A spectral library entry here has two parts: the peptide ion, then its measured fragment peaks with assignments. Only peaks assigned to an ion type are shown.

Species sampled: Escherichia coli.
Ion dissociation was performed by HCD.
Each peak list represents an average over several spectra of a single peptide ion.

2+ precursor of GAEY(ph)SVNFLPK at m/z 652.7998
216.04/5 [imm. Y(ph)]
226.15/14 [y_2-H2O]
244.17/100 [y_2]
258.11/10 [b_3]
357.25/26 [y_3]
375.20/4 [internal NFL]
444.12/4 [internal AEY(ph)]
448.22/6 [internal SVNF]
501.14/8 [b_4]
504.32/10 [y_4]
570.16/3 [b_5-H2O]
579.76/7 [y_9-H2O++]
588.77/7 [y_9++]
618.36/24 [y_5]
624.29/4 [y_10++]
717.43/11 [y_6]
804.46/31 [y_7]
948.35/4 [b_8]
1047.49/29 [y_8]
1176.53/7 [y_9]
Confidence: almost certain

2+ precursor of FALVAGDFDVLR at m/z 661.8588
101.07/3 [internal AG-CO]
120.08/52 [imm. F]
129.07/3 [internal AG]
143.12/3 [internal VA-CO]
157.13/3 [internal AL-CO]
158.09/2 [y_1-NH3]
171.11/3 [internal VA]
175.12/21 [y_1]
185.13/5 [internal AL]
191.12/26 [a_2]
219.11/74 [b_2]
271.18/2 [y_2-NH3]
288.20/5 [y_2]
332.20/32 [b_3]
387.27/18 [y_3]
403.27/3 [a_4]
431.27/2 [b_4]
502.30/3 [b_5]
649.37/27 [y_5]
764.40/6 [y_6]
821.42/45 [b_8]
892.45/100 [y_8]
991.52/43 [y_9]
1104.61/14 [y_10]
1175.64/3 [y_11]
Confidence: almost certain